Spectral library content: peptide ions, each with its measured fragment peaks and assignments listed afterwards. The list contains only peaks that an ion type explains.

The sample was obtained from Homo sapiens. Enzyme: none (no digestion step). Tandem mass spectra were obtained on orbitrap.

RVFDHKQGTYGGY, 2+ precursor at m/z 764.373
1527.731 (100) [parent] 518.273 (82) [b4] 1010.475 (29) [y9] 655.332 (28) [b5] 783.428 (24) [b6]
136.076 (18) [Imm-Y] 911.484 (17) [b7] 1051.549 (11) [b9-H2O] 873.414 (11) [y8] 459.186 (9) [y4]
1069.570 (8) [b9] 110.069 (8) [Imm-H] 893.478 (7) [b7-H2O] 182.082 (7) [y1] 501.245 (7) [b4-NH3]
239.102 (7) [y2] 1289.638 (6) [b11] 296.125 (6) [y3] 403.246 (5) [b3] 968.510 (5) [b8]
745.318 (4) [y7] 278.115 (4) [y3-H2O] 637.315 (4) [b5-H2O] 1271.633 (4) [b11-H2O] 727.303 (3) [y7-H2O]
883.490 (3) [a7] 256.177 (3) [b2] 221.093 (3) [y2-H2O] 766.402 (3) [b6-NH3] 379.162 (3) [GTYG internal]
1328.659 (3) [b12-H2O] 673.838 (3) [b12²⁺] 992.459 (2) [y9-H2O] 456.246 (2) [b7²⁺] 287.135 (2) [QGT internal]
269.125 (2) [QGT-H2O internal] 638.309 (2) [b5-NH3]
Reliability: 99%

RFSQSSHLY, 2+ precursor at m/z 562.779
110.072 (100) [Imm-H] 693.332 (77) [b6] 830.394 (64) [b7] 86.097 (45) [Imm-L/I] 802.400 (31) [a7]
1124.547 (15) [parent] 675.320 (15) [b6-H2O] 812.378 (11) [b7-H2O] 606.298 (9) [b5] 295.166 (8) [y2]
182.082 (5) [y1] 136.076 (5) [Imm-Y] 472.240 (2) [b8²⁺] 223.155 (2) [HL-CO internal] 251.149 (2) [HL internal]
120.081 (2) [Imm-F]
Reliability: 98%

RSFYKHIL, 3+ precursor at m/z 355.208
86.097 (100) [Imm-L/I] 801.416 (20) [b6-H2O] 110.072 (20) [Imm-H] 136.076 (20) [Imm-Y] 682.364 (14) [b5]
132.102 (12) [y1] 120.081 (11) [Imm-F] 84.082 (7) [Imm-K-NH3] 391.210 (7) [b3] 244.141 (5) [b2]
363.213 (5) [a3] 223.157 (3) [HI-CO internal] 554.276 (3) [b4] 251.152 (3) [HI internal] 382.246 (3) [y3]
245.188 (2) [y2] 665.346 (2) [b5-NH3] 410.220 (1) [b6²⁺] 510.343 (1) [y4] 526.276 (1) [a4]
Reliability: 98%